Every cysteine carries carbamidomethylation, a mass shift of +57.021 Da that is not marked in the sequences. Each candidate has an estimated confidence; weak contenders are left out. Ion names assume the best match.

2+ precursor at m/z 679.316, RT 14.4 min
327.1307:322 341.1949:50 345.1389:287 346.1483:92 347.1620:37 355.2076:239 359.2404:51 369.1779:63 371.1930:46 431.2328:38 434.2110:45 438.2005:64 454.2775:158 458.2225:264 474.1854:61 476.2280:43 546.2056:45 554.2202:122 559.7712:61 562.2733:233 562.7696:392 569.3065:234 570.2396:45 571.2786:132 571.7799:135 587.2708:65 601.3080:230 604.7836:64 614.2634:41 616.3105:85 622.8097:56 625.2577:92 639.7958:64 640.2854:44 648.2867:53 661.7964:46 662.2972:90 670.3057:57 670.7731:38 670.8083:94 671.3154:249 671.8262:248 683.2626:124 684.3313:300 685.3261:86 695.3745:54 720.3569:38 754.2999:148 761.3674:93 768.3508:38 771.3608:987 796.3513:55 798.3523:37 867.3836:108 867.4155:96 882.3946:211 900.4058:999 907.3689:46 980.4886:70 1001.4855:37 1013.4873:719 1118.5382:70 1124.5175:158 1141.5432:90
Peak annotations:
900.41,y8
771.36,y7
1013.49,y9
562.77,y10-NH3(2+)
327.13,b3-H2O
684.33,y6
345.14,b3
458.22,b4
355.21,y3
569.31,y5
562.27,y10-H2O(2+)
882.39,y8-H2O
454.28,y4
1124.52,y10-NH3
571.78,y10(2+)+i
571.28,y10(2+)
670.81,p-NH3(2+)
1141.54,y10
587.27,b5
670.31,p-H2O(2+)
371.19,int QLE
570.24,b5-NH3
Hits:
1) DTQLESDDVHAK	99%
Modified residues: none
Theoretical neutral mass: 1356.6157 Da
Explained intensity: 65%
Bond coverage: 8 of 11
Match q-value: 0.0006
From protein: non-specific serine/threonine protein kinase (XAT740_LOCUS40060, A0A815TMS6)
Neutral mass: 1356.617 Da
Order not shown by the fragments: D1-T2, H10-K12

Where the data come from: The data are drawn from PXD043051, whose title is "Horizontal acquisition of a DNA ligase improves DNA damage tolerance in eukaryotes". The sample under study is from Adineta vaga. The sample: material: whole animal soluble protein extract. Proteolysis: trypsin. The measurements were made on timsTOF Pro.